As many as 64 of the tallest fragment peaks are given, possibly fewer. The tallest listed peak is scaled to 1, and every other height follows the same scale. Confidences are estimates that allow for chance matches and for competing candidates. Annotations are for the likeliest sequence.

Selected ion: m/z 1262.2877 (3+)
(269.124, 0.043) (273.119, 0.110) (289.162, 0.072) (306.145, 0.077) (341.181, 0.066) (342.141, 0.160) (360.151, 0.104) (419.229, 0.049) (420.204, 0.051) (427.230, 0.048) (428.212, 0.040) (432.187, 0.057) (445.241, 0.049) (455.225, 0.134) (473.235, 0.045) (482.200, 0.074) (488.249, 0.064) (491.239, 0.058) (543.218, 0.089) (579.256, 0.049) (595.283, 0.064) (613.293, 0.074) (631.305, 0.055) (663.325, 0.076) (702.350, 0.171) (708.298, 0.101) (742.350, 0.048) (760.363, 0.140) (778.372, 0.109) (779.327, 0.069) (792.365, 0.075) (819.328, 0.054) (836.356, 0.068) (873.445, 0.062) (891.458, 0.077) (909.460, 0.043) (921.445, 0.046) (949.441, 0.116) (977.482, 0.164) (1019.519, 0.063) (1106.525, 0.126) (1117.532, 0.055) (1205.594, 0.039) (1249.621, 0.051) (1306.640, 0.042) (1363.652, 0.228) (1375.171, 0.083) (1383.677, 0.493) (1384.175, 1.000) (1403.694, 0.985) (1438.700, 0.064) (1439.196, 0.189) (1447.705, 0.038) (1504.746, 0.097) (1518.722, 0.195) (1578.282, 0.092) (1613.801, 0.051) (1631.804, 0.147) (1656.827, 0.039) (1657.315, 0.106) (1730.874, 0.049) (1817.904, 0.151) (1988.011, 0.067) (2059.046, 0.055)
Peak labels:
1384.175  y27^2+ M+1
1403.694  y14
1383.677  y27^2+
1518.722  y15
1439.196  y28-NH3^2+
702.350  y14^2+
977.482  y10
342.141  b4-H2O
1817.904  y18
1631.804  y16
760.363  b8-H2O
455.225  b5-H2O
1106.525  y11
273.119  b3
778.372  b8
1657.315  y32^2+ M+1
360.151  b4
708.298  int. PGNYFE
1375.171  y27-NH3^2+
306.145  int. SAF
891.458  b9
663.325  y7
792.365  y8
613.293  b7-H2O
482.200  int. GNYF
289.162  y3
1988.011  y20
1438.700  y28-H2O^2+
1019.519  b10
873.445  b9-H2O
491.239  y5
432.187  int. PGNY
631.305  b7
2059.046  y21
1249.621  y24^2+
1613.801  y16-H2O
420.204  y4
419.229  int. ISAF
579.256  int. PGNYF
445.241  a5
1730.874  y17
473.235  b5
909.460  y18^2+
269.124  int. PGN
1306.640  y13
1205.594  y12
1656.827  y32^2+
1447.705  y28^2+
Candidate: SGQSISAFLQPGNYFEAGISVLDPTVEGKETAAMGGR
Estimated confidence: 99%
Not ruled out: none in contention
Mods: none
Elemental formula: C165H258N44O56S
Calculated monoisotopic mass: 3783.8414 Da
Mass error: -0.0 ppm
Matched intensity: 84%
Bonds covered: 24 of 36
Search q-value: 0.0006
Neutral mass: 3783.841 Da

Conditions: The protease used was trypsin. Measured on Orbitrap Exploris 240.